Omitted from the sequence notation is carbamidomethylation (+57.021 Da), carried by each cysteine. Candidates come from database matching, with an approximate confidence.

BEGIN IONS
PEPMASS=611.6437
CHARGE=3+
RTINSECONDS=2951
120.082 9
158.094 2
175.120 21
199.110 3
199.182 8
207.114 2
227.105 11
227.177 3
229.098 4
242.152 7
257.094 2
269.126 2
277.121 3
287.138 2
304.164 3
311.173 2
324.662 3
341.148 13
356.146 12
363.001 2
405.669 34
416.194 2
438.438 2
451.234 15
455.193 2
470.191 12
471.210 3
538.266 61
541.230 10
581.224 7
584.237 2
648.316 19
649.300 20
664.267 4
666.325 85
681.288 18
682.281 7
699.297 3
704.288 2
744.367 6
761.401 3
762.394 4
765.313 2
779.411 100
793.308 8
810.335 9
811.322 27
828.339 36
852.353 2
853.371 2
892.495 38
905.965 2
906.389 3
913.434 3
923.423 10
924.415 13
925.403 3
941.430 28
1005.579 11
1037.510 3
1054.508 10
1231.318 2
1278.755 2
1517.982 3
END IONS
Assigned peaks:
175.120	y1
304.164	y2
451.234	y3
538.266	y4
666.325	y5
779.411	y6
892.495	y7
1005.579	y8
227.105	b2
356.146	b3
470.191	b4
541.230	b5
699.297	b7
828.339	b8
941.430	b9
1054.508	b10
158.094	y1-NH3
287.138	y2-NH3
648.316	y5-H2O
649.300	y5-NH3
324.662	y5-H2O²⁺
761.401	y6-H2O
581.224	b6-NH3
681.288	b7-H2O
810.335	b8-H2O
811.322	b8-NH3
923.423	b9-H2O
199.110	a2
913.434	a9
199.182	internal LL-CO
227.177	internal LL
242.152	internal LQ
277.121	internal FE
120.082	imm(F)
Peptide matches:
* PEENAGTELLLQSFER | 99%
Chemical formula: C79H125N21O29 | Monoisotopic mass: 1831.8952 Da | Precursor error: +7.7 ppm | Intensity explained: 81% | Bond coverage: 13 of 15 | Protein: Protein-lysine N-methyltransferase EEF2KMT (EEF2KMT, Q96G04) | Location: 3-18 | Species: Homo sapiens | Observed mass: 1831.909 Da | Residues the ladder does not order: P1-E2, G6-T7

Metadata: Source species: Homo sapiens. Fragmentation technique: HCD.